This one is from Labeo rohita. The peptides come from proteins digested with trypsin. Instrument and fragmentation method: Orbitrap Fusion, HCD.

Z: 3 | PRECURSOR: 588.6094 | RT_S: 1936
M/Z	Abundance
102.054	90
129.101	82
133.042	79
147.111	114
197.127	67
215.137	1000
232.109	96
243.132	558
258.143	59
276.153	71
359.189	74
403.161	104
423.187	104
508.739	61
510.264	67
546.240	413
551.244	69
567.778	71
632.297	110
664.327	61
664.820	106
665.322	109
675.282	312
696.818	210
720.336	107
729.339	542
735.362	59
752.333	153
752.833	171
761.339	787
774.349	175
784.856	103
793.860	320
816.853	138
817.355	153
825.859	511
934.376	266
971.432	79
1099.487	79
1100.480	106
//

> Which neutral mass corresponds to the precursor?
(m/z − 1.00728) × 3 = 1762.806 Da.

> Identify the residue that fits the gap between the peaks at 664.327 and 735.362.
The residue mass of alanine (A) is 71.037, which matches the gap of 71.035.

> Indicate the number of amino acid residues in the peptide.
Residue count: 15.

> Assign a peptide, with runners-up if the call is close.
1. LEEEEDRGAALQM(ox)EK (almost certain)

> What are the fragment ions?
102.054 E immonium | 129.101 y1-H2O | 147.111 y1 | 215.137 a2 | 243.132 b2 | 258.143 y2-H2O | 276.153 y2 | 359.189 y3-CH4SO | 423.187 y3 | 510.264 y9 2+ | 551.244 y4 | 567.778 y10 2+ | 632.297 y11 2+ | 664.327 y5 | 664.820 y12-CH4SO 2+ | 665.322 y12-CH4SO 2+ M+1 | 696.818 y12 2+ | 729.339 y13-CH4SO 2+ | 735.362 y6 | 752.333 y13-H2O 2+ | 752.833 y13-NH3 2+ | 761.339 y13 2+ | 793.860 y14-CH4SO 2+ | 816.853 y14-H2O 2+ | 817.355 y14-H2O 2+ M+1 | 825.859 y14 2+ | 1100.480 b10
Another precursor seems to contribute: LEC(cam)VEPNC(cam)R/2 at m/z 588.76, with 403.161 b3 | 546.240 y4 | 675.282 y5 | 774.349 y6 | 934.376 y7